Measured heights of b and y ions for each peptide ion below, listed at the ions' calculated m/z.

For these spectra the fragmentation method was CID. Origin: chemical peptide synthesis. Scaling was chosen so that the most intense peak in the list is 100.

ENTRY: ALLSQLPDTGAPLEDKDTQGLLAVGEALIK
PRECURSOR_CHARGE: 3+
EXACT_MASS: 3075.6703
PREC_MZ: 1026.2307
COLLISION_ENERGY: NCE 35
m/z            rel. int. (%)  ion
============================================
513.303        3              b(5)
626.387        7              b(6)
630.382        3              y(6)
729.451        2              y(7)
800.488        3              y(8)
900.491        1              y(17) 2+
913.572        3              y(9)
939.515        1              b(9)
996.536        1              b(10)
997.507        1              b(19) 2+
1005.560       13             y(19) 2+
1067.573       2              b(11)
1069.589       6              y(21) 2+
1082.560       1              b(21) 2+
1083.677       3              y(11)
1120.113       5              y(22) 2+
1174.621       1              b(23) 2+
1177.626       2              y(23) 2+
1226.152       100            y(24) 2+
1282.695       16             y(25) 2+
1346.724       3              y(26) 2+
1446.782       1              y(28) 2+

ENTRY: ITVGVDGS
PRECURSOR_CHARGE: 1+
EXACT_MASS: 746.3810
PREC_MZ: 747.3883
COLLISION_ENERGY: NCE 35
m/z            rel. int. (%)  ion
============================================
278.098        4              y(3)
314.207        2              b(3)
371.229        40             b(4)
377.167        4              y(4)
434.188        30             y(5)
470.297        63             b(5)
533.257        100            y(6)
585.324        79             b(6)
634.304        9              y(7)
642.346        24             b(7)

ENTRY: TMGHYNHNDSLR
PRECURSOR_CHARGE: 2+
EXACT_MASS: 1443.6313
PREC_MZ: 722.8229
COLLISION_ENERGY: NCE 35
m/z            rel. int. (%)  ion
============================================
288.203        2              y(2)
371.186        1              y(6) 2+
375.235        35             y(3)
427.176        15             b(4)
428.207        2              y(7) 2+
478.196        5              b(8) 2+
490.262        8              y(4)
509.739        6              y(8) 2+
535.709        1              b(9) 2+
578.268        33             y(9) 2+
579.225        4              b(10) 2+
590.239        26             b(5)
604.305        20             y(5)
606.779        100            y(10) 2+
635.767        4              b(11) 2+
672.299        15             y(11) 2+
704.282        68             b(6)
741.364        30             y(6)
841.341        10             b(7)
855.407        59             y(7)
955.384        6              b(8)
1018.470       65             y(8)
1070.411       33             b(9)
1155.529       2              y(9)
1212.550       8              y(10)
1270.527       6              b(11)

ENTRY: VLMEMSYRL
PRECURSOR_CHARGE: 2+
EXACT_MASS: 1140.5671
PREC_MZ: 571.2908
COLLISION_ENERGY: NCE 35
m/z            rel. int. (%)  ion
============================================
213.160        23             b(2)
288.203        9              y(2)
344.200        7              b(3)
399.694        5              y(6) 2+
451.266        12             y(3)
465.215        26             y(7) 2+
473.243        14             b(4)
505.744        100            b(8) 2+
521.757        5              y(8) 2+
538.298        23             y(4)
604.283        7              b(5)
669.339        21             y(5)
691.315        5              b(6)
798.381        28             y(6)
929.422        49             y(7)
1010.480       7              b(8)

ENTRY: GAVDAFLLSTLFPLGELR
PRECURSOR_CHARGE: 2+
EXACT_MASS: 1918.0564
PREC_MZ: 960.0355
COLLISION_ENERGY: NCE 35
m/z            rel. int. (%)  ion
============================================
288.203        1              y(2)
417.246        1              y(3)
474.267        3              y(4)
561.267        1              b(6)
587.351        3              y(5)
674.351        4              b(7)
684.404        80             y(6)
787.435        16             b(8)
788.958        3              y(14) 2+
831.472        100            y(7)
846.472        2              y(15) 2+
874.467        11             b(9)
931.525        6              y(17) 2+
944.556        19             y(8)
975.515        2              b(10)
1045.604       19             y(9)
1088.599       17             b(11)
1132.636       27             y(10)
1235.667       38             b(12)
1245.720       10             y(11)
1332.720       3              b(13)
1358.804       3              y(12)
1445.804       3              b(14)
1505.873       1              y(13)
1631.868       2              b(16)
1744.952       1              b(17)